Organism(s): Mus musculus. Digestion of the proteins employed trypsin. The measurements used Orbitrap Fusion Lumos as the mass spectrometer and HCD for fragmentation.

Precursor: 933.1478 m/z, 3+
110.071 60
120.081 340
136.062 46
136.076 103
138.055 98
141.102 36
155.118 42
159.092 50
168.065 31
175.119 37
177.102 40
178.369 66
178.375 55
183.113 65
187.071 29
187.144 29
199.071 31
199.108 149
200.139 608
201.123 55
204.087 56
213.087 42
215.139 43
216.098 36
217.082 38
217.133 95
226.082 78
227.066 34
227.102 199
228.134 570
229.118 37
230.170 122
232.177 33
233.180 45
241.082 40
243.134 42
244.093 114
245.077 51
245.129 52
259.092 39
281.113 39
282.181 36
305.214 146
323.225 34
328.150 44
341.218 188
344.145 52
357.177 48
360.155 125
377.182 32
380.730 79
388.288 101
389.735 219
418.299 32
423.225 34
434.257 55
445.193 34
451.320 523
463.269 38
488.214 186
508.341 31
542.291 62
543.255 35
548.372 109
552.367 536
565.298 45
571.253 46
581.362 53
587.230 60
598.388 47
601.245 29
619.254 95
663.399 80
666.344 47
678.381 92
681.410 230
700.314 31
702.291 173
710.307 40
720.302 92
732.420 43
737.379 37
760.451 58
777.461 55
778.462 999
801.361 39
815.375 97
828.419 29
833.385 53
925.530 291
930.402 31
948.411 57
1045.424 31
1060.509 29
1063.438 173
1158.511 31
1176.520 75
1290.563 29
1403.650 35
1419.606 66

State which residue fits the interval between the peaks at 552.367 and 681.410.
Delta = 129.043; match: glutamate (E) (residue mass 129.043).

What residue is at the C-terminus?
The residue is lysine (K).

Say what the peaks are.
120.081 = immonium F, 187.144 = int. TI-CO, 199.108 = int. PE-CO, 200.139 = a2, 201.123 = int. ID-CO, 215.139 = int. TI, 216.098 = int. DQ-CO, 217.133 = int. PF-CO, 227.102 = int. PE, 228.134 = b2, 229.118 = int. ID, 243.134 = int. EI, 244.093 = int. DQ, 245.129 = int. PF, 305.214 = intact tag, 328.150 = int. PET, 341.218 = b3, 344.145 = int. IDD, 357.177 = int. LNE, 360.155 = int. PFD, 380.730 = y4-H2O 2+, 389.735 = y4 2+, 445.193 = int. TIDD, 451.320 = y1, 463.269 = y5 2+, 488.214 = int. PFDQ, 552.367 = y2, 619.254 = int. PFDQM, 663.399 = y3-H2O, 681.410 = y3, 720.302 = int. PFDQMT, 760.451 = y4-H2O, 778.462 = y4, 828.419 = b7, 925.530 = y5, 1060.509 = b9, 1403.650 = b12

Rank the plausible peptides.
NIIPFDQMTIDDLNEIFPETK(tmtpro), 0.99